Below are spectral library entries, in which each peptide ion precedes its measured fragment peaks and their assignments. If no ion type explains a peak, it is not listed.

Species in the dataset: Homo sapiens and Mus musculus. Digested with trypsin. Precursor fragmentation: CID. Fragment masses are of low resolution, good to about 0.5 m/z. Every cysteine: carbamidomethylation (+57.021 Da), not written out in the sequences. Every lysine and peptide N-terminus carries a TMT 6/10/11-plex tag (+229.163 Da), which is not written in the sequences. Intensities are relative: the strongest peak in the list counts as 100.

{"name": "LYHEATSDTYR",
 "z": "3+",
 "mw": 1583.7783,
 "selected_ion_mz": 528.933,
 "peakList": [[322.2,31.1,"b3++"],[386.8,100.0,"b4++"],[422.3,51.9,"b5++"],[439.2,24.7,"y3"],[463.7,27.6,"b6-H2O++"],[472.6,15.4,"b6++"],[506.2,27.2,"b2"],[522.9,67.9,"precursor-H2O+++"],[554.3,7.3,"y4"],[564.7,5.8,"b8-H2O++"],[573.7,19.6,"b8++"],[641.2,23.4,"y5"],[642.2,8.0,"y5 iso1"],[643.3,30.6,"b3"],[696.9,5.3,"b10-H2O++"],[742.3,50.1,"y6"],[743.3,8.2,"y6 iso1"],[813.3,34.4,"y7"],[814.2,5.7,"y7 iso1"],[942.5,11.1,"y8"]]}
Posterior probability: 99%

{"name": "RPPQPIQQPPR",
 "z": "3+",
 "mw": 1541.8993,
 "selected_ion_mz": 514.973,
 "peakList": [[255.1,4.6,"y2-NH3"],[290.8,8.8,"b3++"],[352.2,17.0,"y3-NH3"],[354.8,15.2,"b4++"],[369.2,32.5,"y3"],[386.2,6.9,"b1"],[403.1,7.4,"b5++"],[418.4,8.6,"y7++"],[459.8,18.8,"b6++"],[466.3,7.2,"b2-NH3"],[497.3,13.2,"y4"],[509.2,11.2,"precursor-H2O+++"],[523.8,22.5,"b7++"],[587.8,100.0,"b8++"],[625.3,29.7,"y5"],[636.3,8.4,"b9++"],[691.4,21.7,"b4-NH3"],[738.4,7.6,"y6"],[835.5,35.7,"y7"],[836.5,6.6,"y7 iso1"]]}
Posterior probability: 99%

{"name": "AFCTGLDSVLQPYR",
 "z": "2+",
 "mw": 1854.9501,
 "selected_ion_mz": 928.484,
 "peakList": [[435.2,18.2,"y3"],[608.4,13.4,"b3"],[775.5,16.8,"y6"],[851.4,17.5,"a6"],[862.5,100.0,"y7"],[863.5,49.2,"y7 iso1"],[919.8,38.4,"precursor-H2O++"],[977.3,14.1,"y8"],[994.5,38.3,"b7"],[1081.6,20.3,"b8"],[1147.5,14.8,"y10"],[1421.7,19.5,"b11"],[1538.8,14.8,"y13-NH3"],[1681.9,19.2,"b13"],[1682.9,16.3,"b13 iso1"]]}
Posterior probability: 99%